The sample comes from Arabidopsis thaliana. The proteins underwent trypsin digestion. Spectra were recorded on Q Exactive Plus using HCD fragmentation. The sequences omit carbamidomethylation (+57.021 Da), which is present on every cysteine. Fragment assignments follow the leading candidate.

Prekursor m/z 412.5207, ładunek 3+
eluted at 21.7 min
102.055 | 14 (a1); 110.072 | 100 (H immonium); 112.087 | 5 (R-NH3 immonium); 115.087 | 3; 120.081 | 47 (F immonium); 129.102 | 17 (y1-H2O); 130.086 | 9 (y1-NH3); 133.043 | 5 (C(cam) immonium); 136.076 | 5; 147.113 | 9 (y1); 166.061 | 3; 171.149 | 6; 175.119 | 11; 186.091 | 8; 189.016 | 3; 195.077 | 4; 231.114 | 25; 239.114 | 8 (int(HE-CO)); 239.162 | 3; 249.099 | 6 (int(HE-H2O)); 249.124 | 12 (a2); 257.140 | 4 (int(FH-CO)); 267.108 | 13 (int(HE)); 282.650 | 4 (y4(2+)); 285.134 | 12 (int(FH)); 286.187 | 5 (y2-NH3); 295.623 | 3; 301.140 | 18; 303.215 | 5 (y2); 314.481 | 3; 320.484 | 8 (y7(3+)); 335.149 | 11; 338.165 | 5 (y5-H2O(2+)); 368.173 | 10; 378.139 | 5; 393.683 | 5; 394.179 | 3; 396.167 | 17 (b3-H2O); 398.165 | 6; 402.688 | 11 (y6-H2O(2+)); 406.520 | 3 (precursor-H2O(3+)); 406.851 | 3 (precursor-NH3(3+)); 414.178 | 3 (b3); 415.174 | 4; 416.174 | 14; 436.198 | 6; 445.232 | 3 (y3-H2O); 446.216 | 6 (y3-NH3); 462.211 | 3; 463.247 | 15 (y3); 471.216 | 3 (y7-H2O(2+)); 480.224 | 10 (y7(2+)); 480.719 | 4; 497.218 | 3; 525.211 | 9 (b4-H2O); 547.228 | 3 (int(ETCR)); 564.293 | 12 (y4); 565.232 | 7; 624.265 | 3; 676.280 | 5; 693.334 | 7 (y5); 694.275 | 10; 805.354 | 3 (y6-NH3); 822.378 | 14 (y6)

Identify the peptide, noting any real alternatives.
#1 EFHEETCRK: very strong